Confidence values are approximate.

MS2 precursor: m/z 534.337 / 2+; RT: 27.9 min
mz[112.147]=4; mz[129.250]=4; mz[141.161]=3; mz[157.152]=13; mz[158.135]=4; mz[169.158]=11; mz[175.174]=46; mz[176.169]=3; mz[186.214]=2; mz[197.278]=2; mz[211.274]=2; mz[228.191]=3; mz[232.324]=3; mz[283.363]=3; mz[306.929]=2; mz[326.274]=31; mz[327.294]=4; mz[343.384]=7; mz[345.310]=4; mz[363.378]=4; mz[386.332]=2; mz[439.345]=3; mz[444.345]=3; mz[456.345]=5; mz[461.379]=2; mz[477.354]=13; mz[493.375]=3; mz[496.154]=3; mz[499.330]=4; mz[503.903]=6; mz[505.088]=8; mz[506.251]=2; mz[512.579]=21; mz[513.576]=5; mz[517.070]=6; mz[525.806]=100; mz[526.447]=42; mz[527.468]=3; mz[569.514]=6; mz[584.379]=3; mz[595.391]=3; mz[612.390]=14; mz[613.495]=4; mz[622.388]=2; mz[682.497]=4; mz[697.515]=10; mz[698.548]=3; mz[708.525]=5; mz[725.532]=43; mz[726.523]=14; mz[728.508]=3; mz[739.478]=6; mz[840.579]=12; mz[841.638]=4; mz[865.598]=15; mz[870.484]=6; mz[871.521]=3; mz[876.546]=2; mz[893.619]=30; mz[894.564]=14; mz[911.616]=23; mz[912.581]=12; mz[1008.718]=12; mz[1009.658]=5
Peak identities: 739.478: y7, 612.390: b6, 876.546: b9-NH3
Assignment: RATGIILPAR [about even]
Observed mass: 1066.659 Da

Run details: Sample conditions: run type: standard. Fragmentation technique: HCD. Origin: chemical peptide synthesis.